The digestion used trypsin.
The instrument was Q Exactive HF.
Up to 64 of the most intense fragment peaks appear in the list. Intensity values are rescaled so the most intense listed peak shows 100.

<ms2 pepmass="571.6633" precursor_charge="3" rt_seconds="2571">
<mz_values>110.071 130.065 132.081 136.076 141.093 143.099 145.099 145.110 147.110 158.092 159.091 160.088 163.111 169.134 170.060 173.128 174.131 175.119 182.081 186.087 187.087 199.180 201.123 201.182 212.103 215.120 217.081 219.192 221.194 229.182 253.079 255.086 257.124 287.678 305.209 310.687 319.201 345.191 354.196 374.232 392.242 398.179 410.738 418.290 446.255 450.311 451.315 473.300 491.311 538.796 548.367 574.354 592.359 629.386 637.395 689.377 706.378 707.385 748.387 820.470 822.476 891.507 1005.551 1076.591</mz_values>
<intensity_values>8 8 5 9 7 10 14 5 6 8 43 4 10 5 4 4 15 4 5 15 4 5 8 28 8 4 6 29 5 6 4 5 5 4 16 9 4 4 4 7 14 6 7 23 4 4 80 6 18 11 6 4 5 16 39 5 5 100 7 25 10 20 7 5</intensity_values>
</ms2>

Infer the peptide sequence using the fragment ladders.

The neutral mass is 1711.968 Da for the 3+ precursor at m/z 571.6633.

The y-ion series, read from the C-terminus, with a start of 19.018 (water plus a proton):
y1 451.315: +432.297 = K(+304.21)
y2 637.395: +186.080 = W
y4 822.476: +185.081 = a gap that could be A + N, or G + Q
Whole peptide (MH+) minus the last y ion: 890.50 = a gap of unknown composition

b series read N-terminus first; origin at a proton (1.007):
b1 392.242: +391.235 = S with the terminal +304.21
b2 491.311: +99.069 = V
b3 592.359: +101.048 = T
b4 707.385: +115.026 = D
b5 820.470: +113.085 = L/I
b6 891.507: +71.037 = A
b7 1005.551: +114.044 = N
b8 1076.591: +71.040 = A
Step from the last b ion to MH+ less water: 618.37 = a gap that could be K(+304.21) + W

We match the spectrum to (+304.21)-SVTDIANAWK(+304.21), calculated mass 1711.972 Da. Telling L from I takes more than these masses.

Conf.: secure, 99%
Labelled peaks: 451.32 (y1); 637.40 (y2); 319.20 (y2 2+); 822.48 (y4); 392.24 (b1); 491.31 (b2); 592.36 (b3); 707.39 (b4); 820.47 (b5); 891.51 (b6); 1005.55 (b7); 1076.59 (b8); 310.69 (y2-NH3 2+); 473.30 (b2-H2O); 574.35 (b3-H2O); 689.38 (b4-H2O); 158.09 (int AN-CO); 173.13 (int VT-CO); 186.09 (int AN); 201.12 (int VT); 217.08 (int TD); 257.12 (int ANA); 159.09 (W immonium); 305.21 (tag ion)